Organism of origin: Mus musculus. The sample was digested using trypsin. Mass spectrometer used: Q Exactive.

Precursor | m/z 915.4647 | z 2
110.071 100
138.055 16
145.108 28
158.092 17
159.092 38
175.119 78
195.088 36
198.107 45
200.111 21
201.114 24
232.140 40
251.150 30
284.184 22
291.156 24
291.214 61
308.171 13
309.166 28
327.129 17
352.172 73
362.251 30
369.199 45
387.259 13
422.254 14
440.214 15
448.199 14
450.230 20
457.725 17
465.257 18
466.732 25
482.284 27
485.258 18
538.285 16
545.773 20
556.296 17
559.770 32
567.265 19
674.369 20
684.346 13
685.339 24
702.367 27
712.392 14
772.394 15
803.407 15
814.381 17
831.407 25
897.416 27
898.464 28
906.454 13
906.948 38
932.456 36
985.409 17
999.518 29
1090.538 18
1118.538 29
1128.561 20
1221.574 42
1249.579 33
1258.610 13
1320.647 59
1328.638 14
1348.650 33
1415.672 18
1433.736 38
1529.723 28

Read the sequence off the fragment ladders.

Precursor m/z 915.4647, charge 2+, neutral mass 1828.915 Da.

y ions, from the C-terminus, starting at water plus a proton (19.018):
y1 175.119: +156.101 = R
y2 232.140: +57.021 = G
y3 369.199: +137.059 = H
y4 482.284: +113.085 = L/I
y6 712.392: +230.108 = maybe E + T, or M + V; order not shown
y7 898.464: +186.072 = W
y8 999.518: +101.054 = T
y9 1128.561: +129.043 = E
y11 1328.638: +200.077 = maybe A + E; order not shown
y12 1415.672: +87.034 = S
y13 1529.723: +114.051 = N
Final y -> MH+: 300.20 = R with the terminal +144.10

b ions, from the N-terminus, starting at a proton (1.007):
b(n) 702.367: +701.360 = an unassigned stretch
b(n) 831.407: +129.040 = E
b(n) 932.456: +101.049 = T
b(n) 1118.538: +186.082 = W
b(n) 1249.579: +131.041 = M
b(n) 1348.650: +99.071 = V

These steps get as far as [iTRAQ4plex]-RNS(200.077 Da)ETWMVLHGR, leaving the gaps open. Any L could be I.

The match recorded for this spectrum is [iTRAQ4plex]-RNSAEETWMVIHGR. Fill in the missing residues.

200.077 Da is AE, whose residues add up to 200.080.
Its calculated mass is 1828.912 Da, and the precursor gives 1828.915.

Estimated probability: 0.99
Ion assignments:
175.12 → y1+
232.14 → y2+
369.20 → y3+
482.28 → y4+
712.39 → y6+
898.46 → y7+
999.52 → y8+
1128.56 → y9+
1328.64 → y11+
1415.67 → y12+
1529.72 → y13+
702.37 → b5+
831.41 → b6+
932.46 → b7+
466.73 → b7++
1118.54 → b8+
559.77 → b8++
1249.58 → b9+
1348.65 → b10+
158.09 → y1-NH3+
352.17 → y3-NH3+
465.26 → y4-NH3+
485.26 → b3-NH3+
556.30 → b4-NH3+
685.34 → b5-NH3+
814.38 → b6-NH3+
457.73 → b7-H2O++
387.26 → a2+
674.37 → a5+
803.41 → a6+
1090.54 → a8+
1221.57 → a9+
1320.65 → a10+
906.45 → p-H2O++
906.95 → p-NH3++
195.09 → internal HG
251.15 → internal IH
308.17 → internal IHG
110.07 → immonium H
159.09 → immonium W
145.11 → tag ion